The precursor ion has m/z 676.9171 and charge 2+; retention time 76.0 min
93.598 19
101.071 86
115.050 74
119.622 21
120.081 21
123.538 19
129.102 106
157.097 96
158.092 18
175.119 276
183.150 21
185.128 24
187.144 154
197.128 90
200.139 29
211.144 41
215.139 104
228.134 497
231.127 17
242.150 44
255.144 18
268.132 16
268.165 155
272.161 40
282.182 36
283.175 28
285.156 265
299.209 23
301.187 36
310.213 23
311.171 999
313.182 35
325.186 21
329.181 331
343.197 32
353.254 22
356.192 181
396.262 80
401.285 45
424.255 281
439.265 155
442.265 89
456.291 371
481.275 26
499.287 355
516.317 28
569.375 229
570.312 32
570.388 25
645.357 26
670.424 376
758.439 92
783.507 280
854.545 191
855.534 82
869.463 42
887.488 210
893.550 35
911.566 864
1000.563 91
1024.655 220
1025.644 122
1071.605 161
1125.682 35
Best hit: [Carbamyl]-ALTLGALTLPLAR
Probability correct: 99%
Competing matches: none
Molecular formula: C61H109N17O17
Calculated monoisotopic mass: 1351.8187 Da
Taxon: Homo sapiens
Precursor neutral mass: 1351.820 Da
Stretches of unproven order: P10-A12
Labelled peaks: b3-H2O = 311.171, y9 = 911.566, b2 = 228.134, y6 = 670.424, y4 = 456.291, b5 = 499.287, b3 = 329.181, b4-H2O = 424.255, y7 = 783.507, y1 = 175.119, y5 = 569.375, y10 = 1024.655, y8 = 854.545, y4-NH3 = 439.265, int(LT-CO) = 187.144, int(LT) = 215.139, int(LT-H2O) = 197.128, b4 = 442.265, b1 = 115.050, int(LGA) = 242.150, int(LP) = 211.144, int(TLG) = 272.161, a3 = 301.187, int(PLA) = 282.182, y9-H2O = 893.550, int(TLGA) = 343.197, a2 = 200.139, b5-H2O = 481.275, int(AL) = 185.128, int(LP-CO) = 183.150, y1-NH3 = 158.092

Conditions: The sample originates from Homo sapiens. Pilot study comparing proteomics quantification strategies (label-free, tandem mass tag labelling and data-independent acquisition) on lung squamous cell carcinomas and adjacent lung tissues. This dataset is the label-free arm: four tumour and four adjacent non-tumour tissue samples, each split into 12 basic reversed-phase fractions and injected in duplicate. Sample details: material: lung tissue; clinical group: lung squamous cell carcinoma tumor; method: label-free LC-MS/MS, Q Exactive, basic reversed-phase fractionation; fraction: bRPLC fraction 12. Protease for the digest: trypsin. The data were collected using HCD fragmentation.